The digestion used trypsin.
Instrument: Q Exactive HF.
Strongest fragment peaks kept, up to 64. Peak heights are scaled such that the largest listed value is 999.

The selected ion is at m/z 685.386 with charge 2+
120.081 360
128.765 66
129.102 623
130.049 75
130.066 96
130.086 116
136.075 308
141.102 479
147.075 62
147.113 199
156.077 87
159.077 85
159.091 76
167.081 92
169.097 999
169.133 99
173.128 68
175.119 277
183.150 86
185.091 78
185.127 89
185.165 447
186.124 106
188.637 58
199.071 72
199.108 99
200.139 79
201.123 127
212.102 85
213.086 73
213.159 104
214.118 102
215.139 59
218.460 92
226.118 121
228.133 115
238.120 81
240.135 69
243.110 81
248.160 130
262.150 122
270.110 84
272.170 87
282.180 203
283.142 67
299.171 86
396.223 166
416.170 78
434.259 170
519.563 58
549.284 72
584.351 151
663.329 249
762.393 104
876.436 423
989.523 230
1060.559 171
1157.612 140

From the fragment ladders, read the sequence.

From precursor m/z 685.386 and charge 2+, the neutral mass comes to 1368.757 Da.

The y series goes from the C-terminus, and its starting value is water plus a proton (19.018):
y1 147.113: +128.095 = K
y2 248.160: +101.047 = T
y? 434.259: +186.099 = a gap that fits W, or S + V (order open)
y? 549.284: +115.025 = D
y? 663.329: +114.045 = N
y? 762.393: +99.064 = V
y? 876.436: +114.043 = N
y? 989.523: +113.087 = L/I
y? 1060.559: +71.036 = A
y? 1157.612: +97.053 = P
Gap from the last y ion to MH+: 212.15 = a gap that fits L/I + V (order open)

That gives (212.15 Da)PALNVND(186.099 Da)TK; these steps do not settle the rest. L stands for leucine or isoleucine, which have the same mass.

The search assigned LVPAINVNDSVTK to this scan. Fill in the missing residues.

LV weighs 212.152, for the gap of 212.15.
SV weighs 186.100, for the gap of 186.099.
Its calculated mass is 1368.761 Da, and the precursor gives 1368.757.

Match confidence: 99%
Assignments: y1-H2O 129.102 | y1-NH3 130.086 | y1 147.113 | a2 185.165 | b2 213.159 | y2 248.160 | internal-PAI 282.180 | internal-AIN 299.171 | internal-PAIN 396.223 | y4 434.259 | y5 549.284 | y6 663.329 | y7 762.393 | y8 876.436 | y9 989.523 | y10 1060.559 | y11 1157.612